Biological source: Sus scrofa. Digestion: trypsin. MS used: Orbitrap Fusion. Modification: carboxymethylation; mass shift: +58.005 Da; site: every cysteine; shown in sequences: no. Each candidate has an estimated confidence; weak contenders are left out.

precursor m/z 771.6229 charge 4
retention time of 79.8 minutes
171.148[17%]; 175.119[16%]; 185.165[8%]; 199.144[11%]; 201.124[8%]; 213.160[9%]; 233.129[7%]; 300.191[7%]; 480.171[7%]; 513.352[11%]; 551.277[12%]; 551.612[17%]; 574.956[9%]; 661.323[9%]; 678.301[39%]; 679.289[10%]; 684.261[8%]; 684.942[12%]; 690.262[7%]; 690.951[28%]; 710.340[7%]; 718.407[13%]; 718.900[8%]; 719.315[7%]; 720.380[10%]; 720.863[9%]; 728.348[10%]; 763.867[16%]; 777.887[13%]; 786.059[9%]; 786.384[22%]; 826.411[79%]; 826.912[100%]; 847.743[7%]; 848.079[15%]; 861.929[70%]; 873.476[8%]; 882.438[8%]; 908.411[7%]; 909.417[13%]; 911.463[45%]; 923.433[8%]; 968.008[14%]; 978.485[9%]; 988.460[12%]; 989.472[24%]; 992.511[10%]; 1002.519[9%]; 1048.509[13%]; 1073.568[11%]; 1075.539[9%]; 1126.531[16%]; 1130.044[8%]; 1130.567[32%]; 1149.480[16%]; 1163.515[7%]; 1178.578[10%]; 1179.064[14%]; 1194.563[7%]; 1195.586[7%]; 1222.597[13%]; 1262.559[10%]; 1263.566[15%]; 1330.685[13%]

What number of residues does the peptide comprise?
The peptide is 27 residues long.

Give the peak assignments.
ion	m/z
y1	175.12
y4	513.35
y8	989.47
y9	1126.53
y12++	720.38
y13++	777.89
y14++	826.41
y14+++	551.28
y15++	861.93
y15+++	574.96
y16++	911.46
y17++	968.01
y18++	1048.51
y19++	1130.04
y20++	1178.58
y20+++	786.06
b2	199.14
b7	728.35
b9	988.46
b10	1149.48
b11	1262.56
y10-NH3	1222.60
b7-H2O	710.34
a2	171.15
a3	300.19
int(IV-CO)	185.17
int(TV)	201.12
int(IV)	213.16
y14+++ 13C	551.61
y14++ 13C	826.91
b11 13C	1263.57

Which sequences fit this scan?
- VVETDPSPYCIVAPDTVIHCEGEPIKR	secure

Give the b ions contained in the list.
b2, b7, b9, b10 and b11.

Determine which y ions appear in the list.
y1, y4, y8, y9, y12, y13, y14, y15, y16, y17, y18, y19 and y20.

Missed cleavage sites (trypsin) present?
Missed cleavage count: 1; located after K26.